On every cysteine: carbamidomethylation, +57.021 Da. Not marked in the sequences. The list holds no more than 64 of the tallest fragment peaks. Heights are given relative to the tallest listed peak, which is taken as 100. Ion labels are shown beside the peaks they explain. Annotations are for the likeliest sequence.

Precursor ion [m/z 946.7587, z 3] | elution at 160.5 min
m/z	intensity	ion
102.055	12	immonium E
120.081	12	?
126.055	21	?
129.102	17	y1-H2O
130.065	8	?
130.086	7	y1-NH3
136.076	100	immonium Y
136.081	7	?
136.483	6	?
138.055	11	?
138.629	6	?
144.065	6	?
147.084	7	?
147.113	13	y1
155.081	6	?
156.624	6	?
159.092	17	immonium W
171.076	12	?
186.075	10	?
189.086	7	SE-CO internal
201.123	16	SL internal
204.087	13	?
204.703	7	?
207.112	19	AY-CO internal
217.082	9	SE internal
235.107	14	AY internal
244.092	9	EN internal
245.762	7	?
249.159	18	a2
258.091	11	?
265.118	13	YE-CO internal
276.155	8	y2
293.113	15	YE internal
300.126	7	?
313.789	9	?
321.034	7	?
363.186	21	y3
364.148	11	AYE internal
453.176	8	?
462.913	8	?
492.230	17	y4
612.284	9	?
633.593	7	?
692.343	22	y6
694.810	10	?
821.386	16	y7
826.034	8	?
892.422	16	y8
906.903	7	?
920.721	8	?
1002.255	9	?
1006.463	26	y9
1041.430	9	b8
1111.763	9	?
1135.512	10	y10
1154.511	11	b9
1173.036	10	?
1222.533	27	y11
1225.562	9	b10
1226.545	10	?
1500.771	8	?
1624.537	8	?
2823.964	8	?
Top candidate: IYNGYEDWIAYEVSENAESLESEK (firm, 99%)
PTMs: none | Calculated monoisotopic mass: 2837.2556 Da | Error: -0.5 ppm | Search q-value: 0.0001 | Source protein: Bm5053 (Bm5053, A0A0H5SEQ6) | Neutral mass: 2837.254 Da | Residues the ladder does not order: I1-W8, Y11-V13, S19-L20

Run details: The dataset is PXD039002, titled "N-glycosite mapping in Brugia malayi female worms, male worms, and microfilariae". The material is from Brugia malayi. Proteins were digested with trypsin. Acquisition was done on Q Exactive.